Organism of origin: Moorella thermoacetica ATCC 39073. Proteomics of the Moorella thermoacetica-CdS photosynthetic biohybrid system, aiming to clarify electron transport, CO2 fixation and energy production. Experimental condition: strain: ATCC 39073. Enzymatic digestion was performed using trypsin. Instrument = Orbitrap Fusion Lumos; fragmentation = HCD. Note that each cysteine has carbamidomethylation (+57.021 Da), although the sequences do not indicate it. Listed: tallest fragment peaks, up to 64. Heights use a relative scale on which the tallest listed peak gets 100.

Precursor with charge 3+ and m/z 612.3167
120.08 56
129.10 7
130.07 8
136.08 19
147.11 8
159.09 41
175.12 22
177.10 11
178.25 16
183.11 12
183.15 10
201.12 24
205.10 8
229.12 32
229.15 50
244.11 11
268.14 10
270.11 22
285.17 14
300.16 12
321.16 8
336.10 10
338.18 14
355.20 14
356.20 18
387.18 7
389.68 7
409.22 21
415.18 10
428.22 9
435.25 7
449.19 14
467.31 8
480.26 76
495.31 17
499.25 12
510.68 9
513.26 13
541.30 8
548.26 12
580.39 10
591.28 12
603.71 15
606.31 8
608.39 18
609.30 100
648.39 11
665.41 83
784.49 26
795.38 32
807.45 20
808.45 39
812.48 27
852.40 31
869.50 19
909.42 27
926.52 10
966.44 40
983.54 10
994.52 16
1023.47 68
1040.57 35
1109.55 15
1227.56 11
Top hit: QRPILGFGGGGWEAAYR - 0.65 or QRPLLGFGGGGWEAAYR - 0.35
Measured neutral mass: 1833.928 Da
Annotated peaks for the first candidate: 120.08 is Imm-F, 136.08 is Imm-Y, 159.09 is Imm-W, 175.12 is y1, 177.10 is internal GF-CO, 205.10 is internal GF, 244.11 is internal GW, 268.14 is b2-NH3, 285.17 is b2, 321.16 is y2-NH3, 338.18 is y2, 389.68 is y6-NH3 2+, 409.22 is y3, 435.25 is b8 2+, 467.31 is a4, 480.26 is y4, 495.31 is b4, 580.39 is a5, 591.28 is y5-H2O, 606.31 is parent-H2O 3+, 608.39 is b5, 609.30 is y5, 648.39 is b6-NH3, 665.41 is b6, 784.49 is a7, 795.38 is y6, 812.48 is b7, 852.40 is y7, 869.50 is b8, 909.42 is y8, 926.52 is b9, 966.44 is y9, 983.54 is b10, 1023.47 is y10, 1040.57 is b11, 1227.56 is y12